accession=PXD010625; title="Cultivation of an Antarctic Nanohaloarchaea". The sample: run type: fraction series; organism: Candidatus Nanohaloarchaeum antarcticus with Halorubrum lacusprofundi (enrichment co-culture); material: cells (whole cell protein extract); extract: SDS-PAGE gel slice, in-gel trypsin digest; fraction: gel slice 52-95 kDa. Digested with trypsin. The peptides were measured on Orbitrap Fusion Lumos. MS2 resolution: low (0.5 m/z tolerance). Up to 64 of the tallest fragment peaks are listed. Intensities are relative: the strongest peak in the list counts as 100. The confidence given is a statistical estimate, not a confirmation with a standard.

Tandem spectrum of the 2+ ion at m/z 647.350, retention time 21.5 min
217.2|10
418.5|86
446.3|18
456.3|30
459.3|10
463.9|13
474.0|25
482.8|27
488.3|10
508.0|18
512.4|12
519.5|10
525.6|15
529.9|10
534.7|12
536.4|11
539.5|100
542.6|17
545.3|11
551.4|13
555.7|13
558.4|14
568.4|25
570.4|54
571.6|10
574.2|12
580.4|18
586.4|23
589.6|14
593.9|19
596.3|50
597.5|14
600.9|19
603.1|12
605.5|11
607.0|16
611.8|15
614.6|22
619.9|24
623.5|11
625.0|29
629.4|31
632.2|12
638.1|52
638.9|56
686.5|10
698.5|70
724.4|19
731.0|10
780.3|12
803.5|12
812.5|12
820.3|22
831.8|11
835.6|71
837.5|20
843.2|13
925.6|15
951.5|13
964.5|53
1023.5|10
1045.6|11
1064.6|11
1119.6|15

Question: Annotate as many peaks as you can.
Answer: {"y4": 456.3, "y5": 570.4, "y6": 698.5, "y7": 835.6, "y7 2+": 418.5, "y8": 964.5, "y8 2+": 482.8, "y9 2+": 539.5, "b2": 217.2, "b4": 459.3, "b5": 596.3, "b6": 724.4, "b10": 1119.6, "precursor-H2O 2+": 638.1, "y5 isotope": 571.6, "b5 isotope": 597.5}

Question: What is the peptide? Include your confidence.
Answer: TDIEHKNPALR [0.99]

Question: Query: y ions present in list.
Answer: y4, y5, y6, y7, y8 and y9.

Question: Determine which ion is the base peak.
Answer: You are looking at y9 2+ at m/z 539.5, which corresponds to the last 9 residues (IEHKNPALR), charge 2+.

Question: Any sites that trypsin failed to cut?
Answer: 1 found, after K6.